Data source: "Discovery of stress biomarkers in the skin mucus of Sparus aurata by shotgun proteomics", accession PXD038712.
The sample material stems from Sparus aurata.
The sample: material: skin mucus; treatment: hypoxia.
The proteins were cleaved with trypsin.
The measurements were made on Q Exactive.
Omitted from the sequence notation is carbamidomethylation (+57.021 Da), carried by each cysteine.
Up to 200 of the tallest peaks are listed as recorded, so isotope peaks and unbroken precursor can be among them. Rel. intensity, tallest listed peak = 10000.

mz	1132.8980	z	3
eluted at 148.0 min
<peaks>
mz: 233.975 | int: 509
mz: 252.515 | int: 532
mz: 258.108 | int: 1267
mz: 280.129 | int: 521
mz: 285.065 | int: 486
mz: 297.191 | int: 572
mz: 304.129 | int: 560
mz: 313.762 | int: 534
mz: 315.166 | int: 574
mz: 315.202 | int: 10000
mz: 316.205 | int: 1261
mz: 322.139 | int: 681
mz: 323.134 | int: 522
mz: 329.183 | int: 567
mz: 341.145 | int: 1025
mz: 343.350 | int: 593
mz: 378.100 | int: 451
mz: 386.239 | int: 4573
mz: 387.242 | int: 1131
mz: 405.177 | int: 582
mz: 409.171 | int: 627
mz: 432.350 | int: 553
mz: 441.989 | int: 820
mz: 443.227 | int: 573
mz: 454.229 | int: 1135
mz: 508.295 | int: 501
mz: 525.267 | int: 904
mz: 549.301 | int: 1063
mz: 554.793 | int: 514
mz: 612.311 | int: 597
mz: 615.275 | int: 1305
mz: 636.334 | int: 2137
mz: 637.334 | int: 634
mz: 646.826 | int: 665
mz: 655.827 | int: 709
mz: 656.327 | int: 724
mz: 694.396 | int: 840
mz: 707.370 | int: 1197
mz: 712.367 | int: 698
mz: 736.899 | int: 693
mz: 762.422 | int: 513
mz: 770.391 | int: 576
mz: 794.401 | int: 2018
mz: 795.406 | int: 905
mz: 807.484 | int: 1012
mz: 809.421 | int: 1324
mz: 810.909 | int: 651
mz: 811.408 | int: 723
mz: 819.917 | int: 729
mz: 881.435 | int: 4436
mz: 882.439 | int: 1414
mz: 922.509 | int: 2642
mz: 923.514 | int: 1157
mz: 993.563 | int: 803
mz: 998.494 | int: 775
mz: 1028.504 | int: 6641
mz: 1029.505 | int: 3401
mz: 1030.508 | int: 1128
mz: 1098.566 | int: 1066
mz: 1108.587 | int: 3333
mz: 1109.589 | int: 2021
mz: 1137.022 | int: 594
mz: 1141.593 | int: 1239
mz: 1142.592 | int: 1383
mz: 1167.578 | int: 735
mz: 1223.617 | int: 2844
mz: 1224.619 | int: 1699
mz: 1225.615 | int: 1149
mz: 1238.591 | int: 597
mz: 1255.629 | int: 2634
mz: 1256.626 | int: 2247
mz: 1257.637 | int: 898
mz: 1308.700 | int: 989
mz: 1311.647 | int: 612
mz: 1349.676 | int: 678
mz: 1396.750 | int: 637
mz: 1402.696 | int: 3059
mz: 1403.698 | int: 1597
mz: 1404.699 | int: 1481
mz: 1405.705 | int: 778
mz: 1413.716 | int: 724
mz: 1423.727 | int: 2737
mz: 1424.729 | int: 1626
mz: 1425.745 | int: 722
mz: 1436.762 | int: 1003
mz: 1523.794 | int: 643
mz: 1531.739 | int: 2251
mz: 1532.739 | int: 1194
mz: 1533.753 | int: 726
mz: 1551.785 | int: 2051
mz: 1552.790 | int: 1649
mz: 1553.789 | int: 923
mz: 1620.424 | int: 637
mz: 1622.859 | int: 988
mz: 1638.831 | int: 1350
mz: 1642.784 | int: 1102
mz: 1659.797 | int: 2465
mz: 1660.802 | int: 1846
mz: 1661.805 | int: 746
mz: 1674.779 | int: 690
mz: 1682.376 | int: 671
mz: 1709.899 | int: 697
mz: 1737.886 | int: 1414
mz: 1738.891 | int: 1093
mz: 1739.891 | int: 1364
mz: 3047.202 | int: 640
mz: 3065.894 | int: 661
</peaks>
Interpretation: DPQLAQRIWDSLQSVQEFNLFSSASYAPAK
Assignment confidence: confident
Competing matches: none found
Precursor mass error: -1.9 ppm | Intensity explained: 84% | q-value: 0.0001
Peak assignments:
258.108  internal-QE
297.191  y3-H2O+
304.129  internal-FSS-H2O
315.166  internal-QSV
315.202  y3+
316.205  y3+ isotope
322.139  internal-FSS
323.134  b3-H2O+
329.183  internal-SLQ
341.145  b3+
386.239  y4+
387.242  y4+ isotope
405.177  internal-QEF
409.171  internal-SASY
443.227  internal-QSVQ
454.229  b4+
525.267  b5+
549.301  y5+
554.793  b9++
612.311  b10++
636.334  y6+
637.334  y6+ isotope
646.826  b11-H2O++
655.827  b11++
656.327  b11++ isotope
694.396  internal-PQLAQR
707.370  y7+
712.367  b12++
794.401  y8+
795.406  y8+ isotope
809.421  b7+
810.909  b14-H2O++
811.408  b14-NH3++
819.917  b14++
881.435  y9+
882.439  y9+ isotope
922.509  b8+
923.514  b8+ isotope
1028.504  y10+
1029.505  y10+ isotope
1030.508  y10+ 2nd isotope
1108.587  b9+
1109.589  b9+ isotope
1141.593  y11+
1142.592  y11+ isotope
1223.617  b10+
1224.619  b10+ isotope
1225.615  b10+ 2nd isotope
1238.591  y12-NH3+
1255.629  y12+
1256.626  y12+ isotope
1257.637  y12+ 2nd isotope
1402.696  y13+
1403.698  y13+ isotope
1404.699  y13+ 2nd isotope
1405.705  y13+ 3rd isotope
1423.727  b12+
1424.729  b12+ isotope
1425.745  b12+ 2nd isotope
1523.794  a13+
1531.739  y14+
1532.739  y14+ isotope
1533.753  y14+ 2nd isotope
1551.785  b13+
1552.790  b13+ isotope
1553.789  b13+ 2nd isotope
1638.831  b14+
1642.784  y15-NH3+
1659.797  y15+
1660.802  y15+ isotope
1661.805  y15+ 2nd isotope
1709.899  a15+
1737.886  b15+
1738.891  b15+ isotope
1739.891  b15+ 2nd isotope